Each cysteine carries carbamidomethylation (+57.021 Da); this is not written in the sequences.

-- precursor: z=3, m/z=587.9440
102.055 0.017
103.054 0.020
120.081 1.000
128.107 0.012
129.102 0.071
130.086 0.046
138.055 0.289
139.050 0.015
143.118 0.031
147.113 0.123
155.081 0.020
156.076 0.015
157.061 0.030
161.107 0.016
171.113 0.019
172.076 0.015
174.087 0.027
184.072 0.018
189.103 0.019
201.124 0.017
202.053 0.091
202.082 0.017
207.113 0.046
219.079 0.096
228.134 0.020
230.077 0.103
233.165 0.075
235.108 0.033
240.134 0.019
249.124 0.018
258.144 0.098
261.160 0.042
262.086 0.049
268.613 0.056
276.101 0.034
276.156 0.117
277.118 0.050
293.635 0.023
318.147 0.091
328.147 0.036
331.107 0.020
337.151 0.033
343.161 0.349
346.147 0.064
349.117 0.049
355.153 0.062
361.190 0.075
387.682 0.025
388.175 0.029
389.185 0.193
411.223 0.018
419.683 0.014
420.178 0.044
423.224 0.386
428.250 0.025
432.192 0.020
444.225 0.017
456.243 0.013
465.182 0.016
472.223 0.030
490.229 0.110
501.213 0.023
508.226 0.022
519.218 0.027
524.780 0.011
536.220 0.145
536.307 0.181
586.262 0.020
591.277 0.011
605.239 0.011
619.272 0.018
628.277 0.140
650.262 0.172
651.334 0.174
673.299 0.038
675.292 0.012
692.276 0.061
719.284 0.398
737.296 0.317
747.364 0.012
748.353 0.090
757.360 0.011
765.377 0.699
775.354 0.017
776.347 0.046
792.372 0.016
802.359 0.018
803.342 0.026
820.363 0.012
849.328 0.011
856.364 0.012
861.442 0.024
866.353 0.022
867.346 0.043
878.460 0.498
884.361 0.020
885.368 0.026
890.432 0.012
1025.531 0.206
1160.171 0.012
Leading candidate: AM[Oxidation]GIM[Oxidation]NSFINDIFEK
Confidence: confident
Modified residues: oxidation on M2 and oxidation on M5
Intensity explained: 81%
Backbone bonds with an ion: 13 of 14
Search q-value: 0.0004
Neutral mass: 1760.810 Da
Residues the ladder does not order: A1-M2
Peak annotations: 102.06 immonium E; 120.08 immonium F; 129.10 y1-H2O; 130.09 y1-NH3; 143.12 internal GI-CO; 147.11 y1; 155.08 b2-CH4SO; 171.11 internal GI; 174.09 internal NS-CO; 184.07 internal NS-H2O; 202.08 internal NS; 207.11 internal SF-CO; 219.08 b2; 228.13 internal IN; 230.08 internal ND; 233.17 internal FI-CO; 235.11 internal SF; 249.12 internal FE-CO; 258.14 y2-H2O; 261.16 internal FI; 262.09 internal M[Oxidation]N; 276.10 b3; 276.16 y2; 277.12 internal FE; 318.15 internal M[Oxidation]GI; 331.11 internal M[Oxidation]NS-H2O; 343.16 internal IND; 349.12 internal M[Oxidation]NS; 361.19 a4; 389.19 b4; 423.22 y3; 432.19 internal GIM[Oxidation]N; 456.24 internal INDI; 465.18 internal M[Oxidation]GIM[Oxidation]; 472.22 b5-CH4SO; 490.23 internal FIND; 508.23 a5; 536.22 b5; 536.31 y4; 586.26 b6-CH4SO; 650.26 b6; 651.33 y5; 673.30 b7-CH4SO; 719.28 b7-H2O; 737.30 b7; 747.36 y6-H2O; 748.35 y6-NH3; 765.38 y6; 820.36 b8-CH4SO; 856.36 a8; 861.44 y7-NH3; 866.35 b8-H2O; 878.46 y7; 884.36 b8; 1025.53 y8

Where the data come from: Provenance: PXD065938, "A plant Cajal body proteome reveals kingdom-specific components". Biological source: Nicotiana benthamiana. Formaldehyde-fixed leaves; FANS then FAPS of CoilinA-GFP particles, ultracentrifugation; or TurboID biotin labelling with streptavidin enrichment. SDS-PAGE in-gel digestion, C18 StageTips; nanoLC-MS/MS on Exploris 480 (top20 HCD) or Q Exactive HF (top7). The sample: material: leaf nuclear fractions and isolated Cajal bodies; extract: fluorescence-activated sorted nuclei and particles, crosslink reversed; method: label-free, Orbitrap Exploris 480, top20 HCD; pooled peak list. Proteolysis: trypsin. Note that fragments of known charge are reported as if singly charged.